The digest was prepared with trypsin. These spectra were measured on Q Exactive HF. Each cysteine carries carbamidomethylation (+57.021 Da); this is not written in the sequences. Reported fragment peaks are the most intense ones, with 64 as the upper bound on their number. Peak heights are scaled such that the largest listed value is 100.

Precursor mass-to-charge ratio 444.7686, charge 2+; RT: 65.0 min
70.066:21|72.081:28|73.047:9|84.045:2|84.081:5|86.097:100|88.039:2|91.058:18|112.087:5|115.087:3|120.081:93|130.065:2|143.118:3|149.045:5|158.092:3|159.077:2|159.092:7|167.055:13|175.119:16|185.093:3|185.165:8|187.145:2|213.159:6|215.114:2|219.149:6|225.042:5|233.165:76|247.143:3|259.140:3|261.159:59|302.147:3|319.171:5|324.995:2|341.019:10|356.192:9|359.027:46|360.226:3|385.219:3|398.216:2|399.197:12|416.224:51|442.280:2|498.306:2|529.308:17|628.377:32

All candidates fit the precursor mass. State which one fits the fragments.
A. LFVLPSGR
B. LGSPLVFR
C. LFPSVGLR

Candidate A, LFVLPSGR.

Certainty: 99%
Peak identities:
m/z 86.097: L/I immonium
m/z 120.081: F immonium
m/z 233.165: a2
m/z 261.159: b2
m/z 416.224: y4
m/z 628.377: y6
m/z 72.081: V immonium
m/z 70.066: P immonium
m/z 529.308: y5
m/z 175.119: y1
m/z 399.197: y4-NH3
m/z 185.165: VL-CO internal
m/z 219.149: FV-CO internal
m/z 213.159: VL internal
m/z 112.087: R-NH3 immonium
m/z 319.171: y3
m/z 247.143: FV internal
m/z 158.092: y1-NH3
m/z 185.093: PS internal
m/z 302.147: y3-NH3
m/z 360.226: b3
m/z 215.114: y2-NH3
m/z 398.216: y4-H2O